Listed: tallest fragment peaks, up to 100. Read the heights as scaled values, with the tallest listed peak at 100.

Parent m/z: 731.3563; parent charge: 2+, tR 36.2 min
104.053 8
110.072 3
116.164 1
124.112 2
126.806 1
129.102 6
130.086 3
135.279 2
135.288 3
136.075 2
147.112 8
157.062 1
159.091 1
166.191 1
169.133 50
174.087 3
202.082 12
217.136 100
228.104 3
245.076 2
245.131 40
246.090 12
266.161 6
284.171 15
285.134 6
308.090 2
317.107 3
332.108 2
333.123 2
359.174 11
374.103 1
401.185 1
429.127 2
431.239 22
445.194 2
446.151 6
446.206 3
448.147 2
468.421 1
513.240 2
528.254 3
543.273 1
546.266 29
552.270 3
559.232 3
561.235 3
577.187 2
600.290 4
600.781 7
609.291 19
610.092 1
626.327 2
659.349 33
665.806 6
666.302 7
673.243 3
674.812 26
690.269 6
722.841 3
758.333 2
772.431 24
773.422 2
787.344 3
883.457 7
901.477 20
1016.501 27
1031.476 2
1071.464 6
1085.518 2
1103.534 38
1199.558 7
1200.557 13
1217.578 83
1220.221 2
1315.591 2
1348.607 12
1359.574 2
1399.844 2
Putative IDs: {"IMNSDEIIDFHK": "very strong, 99%"}
Mods: none
Elemental formula: C64H100N16O21S
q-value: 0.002
Neutral mass: 1460.698 Da
Order not shown by the fragments: none
Fragment annotation: 217.136 a2, 1217.578 y10, 245.131 b2, 1103.534 y9, 659.349 y5, 546.266 y4, 1016.501 y8, 674.812 y11++, 772.431 y6, 431.239 y3, 901.477 y7, 609.291 y10++, 284.171 y2, 1200.557 y10-NH3, 202.082 int. NS, 246.090 int. MN, 1348.607 y11, 359.174 b3, 104.053 immonium M, 147.112 y1, 600.781 y10-NH3++, 1199.558 y10-H2O, 666.302 y11-NH3++, 883.457 y7-H2O, 285.134 int. FH, 446.151 int. NSDE, 665.806 y11-H2O++, 129.102 y1-H2O, 690.269 b6, 266.161 y2-H2O, 600.290 y10-H2O++, 722.841 precursor-NH3++, 110.072 immonium H, 317.107 int. NSD, 673.243 b6-NH3, 174.087 int. NS-CO, 561.235 b5, 446.206 b4, 528.254 y4-H2O, 130.086 y1-NH3, 552.270 y9++, 445.194 int. SDEI, 448.147 int. MNSD, 1085.518 y9-H2O, 1315.591 b11, 513.240 int. IDFH, 1031.476 b9, 245.076 int. DE, 333.123 int. MNS, 332.108 int. SDE

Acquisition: For these spectra the fragmentation method was HCD.